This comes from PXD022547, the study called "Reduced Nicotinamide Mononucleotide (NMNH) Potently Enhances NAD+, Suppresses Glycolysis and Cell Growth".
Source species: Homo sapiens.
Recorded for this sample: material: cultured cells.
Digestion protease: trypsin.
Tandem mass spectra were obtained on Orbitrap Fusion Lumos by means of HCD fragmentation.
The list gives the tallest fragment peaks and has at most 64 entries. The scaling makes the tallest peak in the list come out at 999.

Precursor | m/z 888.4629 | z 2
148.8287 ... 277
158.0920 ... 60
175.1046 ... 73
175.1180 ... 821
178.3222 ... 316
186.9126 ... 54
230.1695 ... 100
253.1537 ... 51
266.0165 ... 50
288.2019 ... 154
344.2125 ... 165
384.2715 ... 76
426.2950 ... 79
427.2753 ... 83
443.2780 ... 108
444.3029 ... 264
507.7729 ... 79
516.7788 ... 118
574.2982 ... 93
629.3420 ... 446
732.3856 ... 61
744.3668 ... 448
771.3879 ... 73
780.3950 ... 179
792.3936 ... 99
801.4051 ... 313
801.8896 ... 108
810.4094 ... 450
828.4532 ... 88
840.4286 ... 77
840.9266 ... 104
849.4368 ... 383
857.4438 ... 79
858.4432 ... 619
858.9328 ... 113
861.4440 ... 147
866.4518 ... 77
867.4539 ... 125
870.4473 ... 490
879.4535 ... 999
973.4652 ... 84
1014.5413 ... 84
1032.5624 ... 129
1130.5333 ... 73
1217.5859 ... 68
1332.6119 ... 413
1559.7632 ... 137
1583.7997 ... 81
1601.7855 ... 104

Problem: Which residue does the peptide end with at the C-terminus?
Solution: Arginine (R).

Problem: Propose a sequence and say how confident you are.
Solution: [TMT6plex]-NVADDTRSEDLRR (firm)

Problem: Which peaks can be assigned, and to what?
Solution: [(158.09, "y1-NH3"), (175.12, "y1"), (230.17, "intact tag"), (344.21, "b1"), (427.28, "y3-NH3"), (443.28, "b2"), (444.30, "y3"), (507.77, "y8-H2O^2"), (516.78, "y8^2"), (574.30, "y9^2"), (629.34, "b4"), (744.37, "b5"), (792.39, "b12-H2O^2"), (801.41, "b12^2"), (879.45, "precursor-H2O^2"), (1014.54, "y8-H2O"), (1032.56, "y8"), (1130.53, "y9-NH3"), (1217.59, "b9"), (1332.61, "b10"), (1583.80, "b12-H2O"), (1601.79, "b12")]

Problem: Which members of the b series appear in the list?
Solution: b1, b2, b4, b5, b9, b10 and b12.